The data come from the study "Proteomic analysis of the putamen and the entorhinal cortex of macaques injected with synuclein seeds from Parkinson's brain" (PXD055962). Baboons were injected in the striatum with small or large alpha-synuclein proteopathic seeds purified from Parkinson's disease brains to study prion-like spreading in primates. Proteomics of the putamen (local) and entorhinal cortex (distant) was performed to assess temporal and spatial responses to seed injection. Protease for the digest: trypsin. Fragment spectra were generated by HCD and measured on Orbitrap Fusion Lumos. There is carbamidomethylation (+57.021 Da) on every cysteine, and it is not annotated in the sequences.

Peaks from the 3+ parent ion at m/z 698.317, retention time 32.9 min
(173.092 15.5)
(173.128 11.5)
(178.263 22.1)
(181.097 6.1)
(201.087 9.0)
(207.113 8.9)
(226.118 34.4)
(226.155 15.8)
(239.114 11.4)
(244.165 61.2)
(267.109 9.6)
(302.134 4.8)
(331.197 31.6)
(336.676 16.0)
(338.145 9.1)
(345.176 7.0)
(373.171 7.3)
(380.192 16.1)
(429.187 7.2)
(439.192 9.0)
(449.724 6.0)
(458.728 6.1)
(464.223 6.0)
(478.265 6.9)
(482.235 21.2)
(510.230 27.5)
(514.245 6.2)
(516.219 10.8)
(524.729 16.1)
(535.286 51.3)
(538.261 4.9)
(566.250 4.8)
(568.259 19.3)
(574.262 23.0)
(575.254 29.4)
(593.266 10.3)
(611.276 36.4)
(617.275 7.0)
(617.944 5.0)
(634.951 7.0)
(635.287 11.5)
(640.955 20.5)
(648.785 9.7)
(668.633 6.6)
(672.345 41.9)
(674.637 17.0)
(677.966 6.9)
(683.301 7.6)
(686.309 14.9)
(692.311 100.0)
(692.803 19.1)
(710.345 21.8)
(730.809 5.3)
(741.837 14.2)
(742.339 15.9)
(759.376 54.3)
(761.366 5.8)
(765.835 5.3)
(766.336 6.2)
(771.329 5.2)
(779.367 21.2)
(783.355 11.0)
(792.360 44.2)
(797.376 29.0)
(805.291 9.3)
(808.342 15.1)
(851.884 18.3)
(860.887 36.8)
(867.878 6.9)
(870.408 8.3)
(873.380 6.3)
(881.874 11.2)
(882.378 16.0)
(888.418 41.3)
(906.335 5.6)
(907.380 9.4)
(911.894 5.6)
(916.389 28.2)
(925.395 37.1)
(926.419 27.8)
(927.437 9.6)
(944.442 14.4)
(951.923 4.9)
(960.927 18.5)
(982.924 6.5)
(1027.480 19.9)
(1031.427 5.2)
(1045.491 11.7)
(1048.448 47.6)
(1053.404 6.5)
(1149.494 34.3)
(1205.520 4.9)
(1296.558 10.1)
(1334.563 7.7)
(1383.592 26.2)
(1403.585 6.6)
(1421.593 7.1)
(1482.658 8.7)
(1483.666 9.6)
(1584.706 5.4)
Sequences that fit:
  ATAEHTVSFTCESHGFSPK [0.99]
Modifications: only the fixed ones; Calculated monoisotopic mass: 2091.9320 Da; Share of listed intensity explained: 75%; Bond coverage: 17 of 18; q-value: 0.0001; Observed mass: 2091.929 Da; Stretches of unproven order: P18-K19
Marked peaks: 244.165: y2 | 331.197: y3 | 478.265: y4 | 535.286: y5 | 672.345: y6 | 336.676: y6^2+ | 759.376: y7 | 380.192: y7^2+ | 888.418: y8 | 1048.448: y9 | 524.729: y9^2+ | 1149.494: y10 | 575.254: y10^2+ | 1296.558: y11 | 648.785: y11^2+ | 1383.592: y12 | 1482.658: y13 | 741.837: y13^2+ | 792.360: y14^2+ | 860.887: y15^2+ | 617.275: y16^3+ | 960.927: y17^2+ | 640.955: y17^3+ | 674.637: y18^3+ | 173.092: b2 | 373.171: b4 | 510.230: b5 | 611.276: b6 | 710.345: b7 | 797.376: b8 | 944.442: b9 | 1045.491: b10 | 1205.520: b11 | 1334.563: b12 | 1421.593: b13 | 808.342: b15^2+ | 881.874: b16^2+ | 925.395: b17^2+ | 226.155: y2-18 | 870.408: y8-18 | 1031.427: y9-17 | 516.219: y9-17^2+ | 566.250: y10-18^2+ | 683.301: y12-18^2+ | 783.355: y14-18^2+ | 851.884: y15-18^2+ | 951.923: y17-18^2+ | 226.118: b3-18 | 593.266: b6-18 | 779.367: b8-18 | 1027.480: b10-18 | 514.245: b10-18^2+ | 1403.585: b13-18 | 916.389: b17-18^2+ | 345.176: a4 | 482.235: a5 | 201.087: AE internal | 239.114: HT internal | 267.109: EH internal | 302.134: TAE internal | 338.145: AEH internal | 429.187: SHGF internal | 439.192: TAEH internal | 742.339: y13^2+ isotope | 882.378: b16^2+ isotope | 1483.666: y13 isotope